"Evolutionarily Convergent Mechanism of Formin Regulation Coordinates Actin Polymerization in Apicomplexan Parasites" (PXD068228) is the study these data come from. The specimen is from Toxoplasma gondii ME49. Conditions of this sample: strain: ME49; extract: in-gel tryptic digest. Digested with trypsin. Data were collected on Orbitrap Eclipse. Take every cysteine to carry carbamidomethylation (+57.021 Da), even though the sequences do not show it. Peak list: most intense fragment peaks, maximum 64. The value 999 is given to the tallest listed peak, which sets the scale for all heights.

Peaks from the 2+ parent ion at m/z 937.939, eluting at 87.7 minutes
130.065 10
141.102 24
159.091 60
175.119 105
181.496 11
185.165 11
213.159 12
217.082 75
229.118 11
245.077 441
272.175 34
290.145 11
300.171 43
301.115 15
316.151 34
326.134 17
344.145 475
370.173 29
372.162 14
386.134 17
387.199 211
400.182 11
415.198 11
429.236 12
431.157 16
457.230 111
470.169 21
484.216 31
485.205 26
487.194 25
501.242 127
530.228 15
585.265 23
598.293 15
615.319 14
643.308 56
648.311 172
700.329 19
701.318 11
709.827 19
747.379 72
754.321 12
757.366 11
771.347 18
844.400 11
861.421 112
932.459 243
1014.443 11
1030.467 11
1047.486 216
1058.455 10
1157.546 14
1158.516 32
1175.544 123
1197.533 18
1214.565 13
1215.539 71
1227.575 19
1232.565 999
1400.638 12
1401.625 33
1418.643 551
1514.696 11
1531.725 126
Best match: DEVLWGQDANVFNPDR
Confidence: very strong
Competing matches: n/a
Mods: none
Elemental formula: C82H119N23O28
Theoretical neutral mass: 1873.8595 Da
Share of listed intensity explained: 94%
Cleavages seen: 14 of 15
Precursor neutral mass: 1873.863 Da
Residues whose order the peaks leave open: D1-E2
Interpreted peaks:
imm W	159.09
y1	175.12
internal-VL-CO	185.17
internal-VL	213.16
a2	217.08
internal-EV	229.12
b2	245.08
internal-LW-CO	272.18
y2	290.15
internal-LW	300.17
internal-GQD	301.12
a3	316.15
b3-H2O	326.13
b3	344.15
y3-NH3	370.17
y3	387.20
internal-DANV	400.18
a4	429.24
b4	457.23
y4-NH3	484.22
internal-WGQD	487.19
y4	501.24
b5	643.31
y5	648.31
b6	700.33
y12-NH3^2	701.32
y12^2	709.83
y6	747.38
y13-H2O^2	757.37
y7-NH3	844.40
y7	861.42
y8	932.46
b9	1014.44
y9-NH3	1030.47
y9	1047.49
y10-NH3	1158.52
y10	1175.54
y11-H2O	1214.57
y11-NH3	1215.54
b11	1227.58
y11	1232.57
y12-H2O	1400.64
y12-NH3	1401.63
y12	1418.64
y13-NH3	1514.70
y13	1531.73